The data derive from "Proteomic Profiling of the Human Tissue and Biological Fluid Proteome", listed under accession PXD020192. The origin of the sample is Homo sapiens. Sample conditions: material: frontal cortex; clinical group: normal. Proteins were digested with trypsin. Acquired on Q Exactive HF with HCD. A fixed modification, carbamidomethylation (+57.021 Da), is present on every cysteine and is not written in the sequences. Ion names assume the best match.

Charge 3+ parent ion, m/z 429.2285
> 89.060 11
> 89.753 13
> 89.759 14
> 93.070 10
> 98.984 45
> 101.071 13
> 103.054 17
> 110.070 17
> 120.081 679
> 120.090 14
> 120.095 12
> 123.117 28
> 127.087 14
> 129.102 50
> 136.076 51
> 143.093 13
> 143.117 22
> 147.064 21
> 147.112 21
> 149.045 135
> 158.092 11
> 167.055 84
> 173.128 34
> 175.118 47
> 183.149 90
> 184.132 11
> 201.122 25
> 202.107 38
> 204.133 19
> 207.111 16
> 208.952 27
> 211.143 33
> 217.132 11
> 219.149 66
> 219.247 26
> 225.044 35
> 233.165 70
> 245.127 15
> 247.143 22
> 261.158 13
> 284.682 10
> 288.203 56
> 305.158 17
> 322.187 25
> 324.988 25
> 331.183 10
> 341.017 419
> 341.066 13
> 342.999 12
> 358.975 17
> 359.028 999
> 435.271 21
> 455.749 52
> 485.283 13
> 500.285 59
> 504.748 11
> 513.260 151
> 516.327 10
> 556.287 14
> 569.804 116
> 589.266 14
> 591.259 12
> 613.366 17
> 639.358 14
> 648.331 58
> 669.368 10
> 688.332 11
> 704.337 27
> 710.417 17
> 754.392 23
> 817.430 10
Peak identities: imm F at 120.081 | y1-NH3 at 158.092 | y1 at 175.118 | a2 at 233.165 | b2 at 261.158 | y2-NH3 at 305.158 | y2 at 322.187 | y3 at 435.271 | y7++ at 455.749 | y8-NH3++ at 504.748 | y8++ at 513.260 | b9++ at 556.287 | y9++ at 569.804 | y5 at 639.358 | b6 at 704.337 | y6 at 754.392
ID: FLDRDGFLFR
Certainty: toss-up, 60%
Next best: FIDRDGFLFR (toss-up, 40%)
The I/L forms fit the peaks equally well.
Precursor neutral mass: 1284.664 Da